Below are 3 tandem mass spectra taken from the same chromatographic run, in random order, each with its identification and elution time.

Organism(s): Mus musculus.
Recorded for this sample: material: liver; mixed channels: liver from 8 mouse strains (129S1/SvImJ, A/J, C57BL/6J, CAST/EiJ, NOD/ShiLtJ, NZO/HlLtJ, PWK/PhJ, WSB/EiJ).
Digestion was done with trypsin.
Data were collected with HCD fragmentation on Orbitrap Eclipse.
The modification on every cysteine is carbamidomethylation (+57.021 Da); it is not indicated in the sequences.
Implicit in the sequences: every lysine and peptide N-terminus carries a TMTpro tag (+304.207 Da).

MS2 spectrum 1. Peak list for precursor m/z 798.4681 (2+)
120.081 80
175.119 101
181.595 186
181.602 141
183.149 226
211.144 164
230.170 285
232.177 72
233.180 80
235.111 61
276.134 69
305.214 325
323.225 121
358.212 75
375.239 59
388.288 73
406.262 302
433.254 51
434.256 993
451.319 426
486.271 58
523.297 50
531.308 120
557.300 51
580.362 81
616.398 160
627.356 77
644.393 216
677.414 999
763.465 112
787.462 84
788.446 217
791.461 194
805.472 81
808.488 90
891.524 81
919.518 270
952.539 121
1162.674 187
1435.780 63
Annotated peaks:
F immonium	120.081
int(PI-CO)	183.149
int(PI)	211.144
int(FQ)	276.134
whole tag	305.214
int(PIF)	358.212
a1	406.262
b1	434.256
y1	451.319
int(PIFQ)	486.271
b2	531.308
y2	580.362
a3	616.398
b3	644.393
y3	677.414
a4	763.465
y4-H2O	787.462
y4-NH3	788.446
b4	791.461
y4	805.472
a5	891.524
b5	919.518
y5	952.539
y7	1162.674
Leading candidate: EPIFQPEK
Probability: 99%
Alternative assignments: none
tR = 71.9 min

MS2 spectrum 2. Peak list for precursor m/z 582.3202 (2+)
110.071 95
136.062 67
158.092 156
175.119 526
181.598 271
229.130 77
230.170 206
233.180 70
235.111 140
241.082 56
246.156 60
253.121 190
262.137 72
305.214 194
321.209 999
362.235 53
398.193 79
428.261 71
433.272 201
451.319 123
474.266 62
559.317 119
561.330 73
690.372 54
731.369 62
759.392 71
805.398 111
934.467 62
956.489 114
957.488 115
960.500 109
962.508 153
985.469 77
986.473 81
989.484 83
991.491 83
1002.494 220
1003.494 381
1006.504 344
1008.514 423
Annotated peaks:
y1-NH3	158.092
y1	175.119
y2-NH3	229.130
y2	246.156
whole tag	305.214
b1	433.272
y4	474.266
b2	561.330
b3	690.372
y6	731.369
b4	805.398
Leading candidate: QQES[Formyl]LAR
Probability: 90%
Alternative assignments: none
tR = 9.2 min

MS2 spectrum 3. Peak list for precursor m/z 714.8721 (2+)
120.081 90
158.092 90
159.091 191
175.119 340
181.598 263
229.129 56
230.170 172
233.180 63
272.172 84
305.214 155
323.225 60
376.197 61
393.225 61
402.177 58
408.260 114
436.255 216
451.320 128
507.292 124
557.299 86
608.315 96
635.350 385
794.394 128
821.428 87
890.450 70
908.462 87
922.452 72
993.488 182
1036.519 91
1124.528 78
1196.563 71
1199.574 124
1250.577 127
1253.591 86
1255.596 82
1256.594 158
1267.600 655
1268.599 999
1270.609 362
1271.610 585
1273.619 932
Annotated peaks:
F immonium	120.081
y1-NH3	158.092
W immonium	159.091
y1	175.119
y2-NH3	229.129
whole tag	305.214
y3-NH3	376.197
y3	393.225
int(QWS)	402.177
a1	408.260
b1	436.255
b2	507.292
y5	608.315
b3	635.350
y6	794.394
b4	821.428
b5-H2O	890.450
b5	908.462
y7	922.452
y8	993.488
b6	1036.519
Leading candidate: MAQWSQFAR
Probability: 99%
Alternative assignments: none
tR = 75.7 min